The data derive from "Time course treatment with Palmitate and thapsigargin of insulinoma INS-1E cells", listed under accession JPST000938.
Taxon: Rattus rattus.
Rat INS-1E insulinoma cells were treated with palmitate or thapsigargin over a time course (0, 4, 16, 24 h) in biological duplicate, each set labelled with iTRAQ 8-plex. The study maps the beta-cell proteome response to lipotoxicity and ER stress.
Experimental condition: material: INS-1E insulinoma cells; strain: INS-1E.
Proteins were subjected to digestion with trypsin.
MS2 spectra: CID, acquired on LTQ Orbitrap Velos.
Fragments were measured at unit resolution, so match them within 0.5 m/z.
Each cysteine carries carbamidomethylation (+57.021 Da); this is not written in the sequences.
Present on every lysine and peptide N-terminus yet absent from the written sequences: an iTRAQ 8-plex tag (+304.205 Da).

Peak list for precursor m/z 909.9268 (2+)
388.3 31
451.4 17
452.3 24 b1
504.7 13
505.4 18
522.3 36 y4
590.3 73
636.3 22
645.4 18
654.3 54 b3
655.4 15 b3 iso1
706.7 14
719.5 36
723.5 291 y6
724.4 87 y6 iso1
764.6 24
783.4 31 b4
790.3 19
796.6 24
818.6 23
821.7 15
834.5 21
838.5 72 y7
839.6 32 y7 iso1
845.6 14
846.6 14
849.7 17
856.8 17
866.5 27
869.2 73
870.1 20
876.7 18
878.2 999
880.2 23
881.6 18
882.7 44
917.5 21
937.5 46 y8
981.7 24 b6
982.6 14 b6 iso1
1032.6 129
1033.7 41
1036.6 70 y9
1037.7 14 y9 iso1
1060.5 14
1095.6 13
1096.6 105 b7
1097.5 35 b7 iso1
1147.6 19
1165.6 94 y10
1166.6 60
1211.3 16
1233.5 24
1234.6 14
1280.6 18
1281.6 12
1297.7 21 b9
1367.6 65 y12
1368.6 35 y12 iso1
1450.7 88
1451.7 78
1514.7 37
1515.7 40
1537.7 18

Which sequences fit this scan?
M(+15.99)SDEVVDSNPYSR (prob. 99%)

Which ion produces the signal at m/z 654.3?
m/z 654.3 is due to b3, that is, the first 3 residues (MSD), charge 1+.